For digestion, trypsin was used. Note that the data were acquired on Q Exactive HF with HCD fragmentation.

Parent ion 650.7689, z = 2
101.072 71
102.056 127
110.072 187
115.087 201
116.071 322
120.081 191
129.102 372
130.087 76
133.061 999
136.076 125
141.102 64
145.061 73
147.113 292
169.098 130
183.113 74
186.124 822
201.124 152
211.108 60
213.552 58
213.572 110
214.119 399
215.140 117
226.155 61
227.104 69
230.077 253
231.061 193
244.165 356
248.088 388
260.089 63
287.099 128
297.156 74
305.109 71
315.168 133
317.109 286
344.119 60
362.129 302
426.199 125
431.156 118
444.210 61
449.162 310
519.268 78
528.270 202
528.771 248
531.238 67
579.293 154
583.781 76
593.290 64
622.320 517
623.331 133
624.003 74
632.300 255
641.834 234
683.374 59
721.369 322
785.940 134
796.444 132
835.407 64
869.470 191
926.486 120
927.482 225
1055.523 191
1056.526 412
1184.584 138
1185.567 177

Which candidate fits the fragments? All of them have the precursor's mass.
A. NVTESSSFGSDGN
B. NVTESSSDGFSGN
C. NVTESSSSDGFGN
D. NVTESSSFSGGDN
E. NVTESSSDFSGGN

Result: D, NVTESSSFSGGDN. b and y ions matched: 7 for A, 5 for B, 5 for C, 9 for D and 5 for E.

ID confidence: 0.99
Annotated peaks:
133.061  y1 +N
248.088  y2 +D
305.109  y3 +G
362.129  y4 +G
449.162  y5 +S
214.119  b2 +NV
315.168  b3 +T
444.210  b4 +E
531.238  b5 +S
230.077  y2-H2O
231.061  y2-NH3
287.099  y3-H2O
344.119  y4-H2O
431.156  y5-H2O
297.156  b3-H2O
426.199  b4-H2O
186.124  a2
317.109  SGGD internal
102.056  imm E
120.081  imm F